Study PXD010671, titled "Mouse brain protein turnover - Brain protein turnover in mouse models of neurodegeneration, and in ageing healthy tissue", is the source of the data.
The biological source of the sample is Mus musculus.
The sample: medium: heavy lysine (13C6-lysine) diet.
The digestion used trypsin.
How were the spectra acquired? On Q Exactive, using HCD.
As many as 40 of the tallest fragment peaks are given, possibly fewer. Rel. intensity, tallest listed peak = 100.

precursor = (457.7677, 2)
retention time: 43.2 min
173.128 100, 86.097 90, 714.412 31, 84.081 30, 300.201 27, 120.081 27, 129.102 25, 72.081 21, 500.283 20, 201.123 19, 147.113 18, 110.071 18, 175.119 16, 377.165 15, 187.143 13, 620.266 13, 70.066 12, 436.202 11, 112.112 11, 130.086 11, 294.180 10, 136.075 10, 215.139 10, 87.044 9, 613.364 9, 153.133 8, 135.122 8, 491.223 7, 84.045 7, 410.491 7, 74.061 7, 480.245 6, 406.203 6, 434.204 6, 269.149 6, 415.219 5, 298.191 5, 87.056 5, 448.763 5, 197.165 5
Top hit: SLTIAEFK[Label:13C(6)]
Est. probability: 99%
Elemental formula: C36[13C]6H69N9O13; Theoretical neutral mass: 913.5216 Da; Error: -0.8 ppm; Share of listed intensity explained: 58%; Backbone bonds with an ion: 5 of 7; Order not fixed by the main ion series: S1-L2, A5-E6
Assigned peaks: {"y1": 153.133, "y2": 300.201, "y4": 500.283, "y5": 613.364, "y6": 714.412, "b2": 201.123, "y1-H2O": 135.122, "a2": 173.128, "prec-H2O^2+": 448.763, "internal LT-CO": 187.143, "internal LT": 215.139, "internal TIAE": 415.219, "imm. T": 74.061, "imm. E-H2O": 84.045, "imm. L/I": 86.097, "imm. F": 120.081}